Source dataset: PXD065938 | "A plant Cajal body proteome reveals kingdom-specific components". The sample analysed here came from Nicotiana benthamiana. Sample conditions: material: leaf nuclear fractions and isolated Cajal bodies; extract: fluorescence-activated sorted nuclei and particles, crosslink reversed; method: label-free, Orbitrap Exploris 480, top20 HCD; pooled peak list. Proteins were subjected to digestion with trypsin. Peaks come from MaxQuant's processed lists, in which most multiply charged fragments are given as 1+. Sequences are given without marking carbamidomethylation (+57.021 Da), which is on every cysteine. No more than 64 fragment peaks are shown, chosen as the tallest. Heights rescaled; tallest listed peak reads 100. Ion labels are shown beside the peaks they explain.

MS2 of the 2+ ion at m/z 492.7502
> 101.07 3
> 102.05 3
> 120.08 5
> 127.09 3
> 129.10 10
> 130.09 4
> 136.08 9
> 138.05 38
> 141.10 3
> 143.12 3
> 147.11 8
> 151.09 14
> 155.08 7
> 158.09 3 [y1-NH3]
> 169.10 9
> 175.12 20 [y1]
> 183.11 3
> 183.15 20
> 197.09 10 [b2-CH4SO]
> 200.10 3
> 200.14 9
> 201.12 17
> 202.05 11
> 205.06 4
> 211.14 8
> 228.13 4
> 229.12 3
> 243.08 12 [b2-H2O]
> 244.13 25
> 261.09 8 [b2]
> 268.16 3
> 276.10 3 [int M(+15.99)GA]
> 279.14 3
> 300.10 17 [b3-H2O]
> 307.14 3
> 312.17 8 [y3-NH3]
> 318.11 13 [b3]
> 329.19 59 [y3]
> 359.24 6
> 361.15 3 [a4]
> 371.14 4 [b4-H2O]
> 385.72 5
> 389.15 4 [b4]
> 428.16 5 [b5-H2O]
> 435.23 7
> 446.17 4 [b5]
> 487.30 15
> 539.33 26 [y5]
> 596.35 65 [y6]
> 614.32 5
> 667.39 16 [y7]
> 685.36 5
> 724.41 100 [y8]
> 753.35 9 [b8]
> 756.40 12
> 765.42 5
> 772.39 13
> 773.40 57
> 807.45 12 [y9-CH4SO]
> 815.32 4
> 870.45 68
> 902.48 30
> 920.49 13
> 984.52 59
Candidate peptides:
* (+42.01)-AM(+15.99)GAGPIPGR (likely, 80%)